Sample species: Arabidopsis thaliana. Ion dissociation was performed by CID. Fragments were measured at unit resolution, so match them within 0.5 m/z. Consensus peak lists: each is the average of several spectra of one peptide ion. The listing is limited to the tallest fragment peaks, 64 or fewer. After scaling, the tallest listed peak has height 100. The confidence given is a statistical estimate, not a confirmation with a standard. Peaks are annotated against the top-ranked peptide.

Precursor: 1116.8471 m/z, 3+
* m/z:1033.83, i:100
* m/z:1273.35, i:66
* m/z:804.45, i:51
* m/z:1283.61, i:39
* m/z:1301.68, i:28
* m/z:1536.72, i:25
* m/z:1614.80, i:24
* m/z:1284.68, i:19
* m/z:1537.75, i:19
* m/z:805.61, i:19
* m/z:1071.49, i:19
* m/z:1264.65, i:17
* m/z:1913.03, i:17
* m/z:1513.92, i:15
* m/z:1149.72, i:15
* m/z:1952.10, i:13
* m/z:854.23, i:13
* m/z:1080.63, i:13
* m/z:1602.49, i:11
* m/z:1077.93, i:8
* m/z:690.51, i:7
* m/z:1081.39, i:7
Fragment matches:
b10-H2O++: 690.51
b5+: 804.45
b5+ iso1: 805.61
y15++: 854.23
y19++: 1033.83
b8-H2O+: 1149.72
b9-H2O+ or y23-NH3++: 1264.65
y23++: 1273.35
y11-NH3+: 1283.61
y11-NH3+ iso1: 1284.68
a12+: 1513.92
y13+: 1536.72
y13+ iso1: 1537.75
a13+: 1614.80
y18+: 1952.10
Assignment: [+304.2054]-VVADDYVTDDSGTGIVHC[+57.0215]APAFGEDDYR (60%)